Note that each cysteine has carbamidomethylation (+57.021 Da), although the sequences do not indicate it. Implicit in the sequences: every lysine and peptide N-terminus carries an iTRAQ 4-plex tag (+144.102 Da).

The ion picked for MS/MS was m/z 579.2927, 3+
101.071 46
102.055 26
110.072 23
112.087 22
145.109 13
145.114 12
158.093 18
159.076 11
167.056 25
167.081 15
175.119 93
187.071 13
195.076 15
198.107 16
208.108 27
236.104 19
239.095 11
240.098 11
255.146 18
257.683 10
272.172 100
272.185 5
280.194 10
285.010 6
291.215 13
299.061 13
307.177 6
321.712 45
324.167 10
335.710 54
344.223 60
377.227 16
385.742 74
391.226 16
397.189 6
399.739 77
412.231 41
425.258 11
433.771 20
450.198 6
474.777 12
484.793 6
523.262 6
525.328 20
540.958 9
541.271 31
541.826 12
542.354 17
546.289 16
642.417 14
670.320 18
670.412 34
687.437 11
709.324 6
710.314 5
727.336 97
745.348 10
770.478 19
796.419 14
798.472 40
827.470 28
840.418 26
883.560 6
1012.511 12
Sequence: RIQQQLGEEAS[Phospho]PR [99%]
Modifications: phosphorylation on S11 | Calculated monoisotopic mass: 1734.8536 Da | Precursor mass error: +1.5 ppm | Bond coverage: 6 of 12
Interpreted peaks: 272.172: y2; 727.336: y7-H3PO4; 175.119: y1; 399.739: b5²⁺; 335.710: b4²⁺; 101.071: immonium Q; 412.231: y4-H3PO4; 798.472: b5; 670.412: b4; 541.271: y5-H3PO4; 102.055: immonium E; 840.418: y8-H3PO4; 112.087: immonium R-NH3; 525.328: b3-NH3; 770.478: a5; 158.093: y1-NH3; 255.146: y2-NH3; 670.320: y6-H3PO4; 542.354: b3; 391.226: b5-NH3²⁺; 642.417: a4; 145.109: tag ion; 187.071: internal GE; 159.076: internal GE-CO; 484.793: b7²⁺; 709.324: y12-H2O²⁺

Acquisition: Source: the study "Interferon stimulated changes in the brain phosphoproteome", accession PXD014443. Taxonomy: Mus musculus. The sample was digested using trypsin. The instrument was Q Exactive.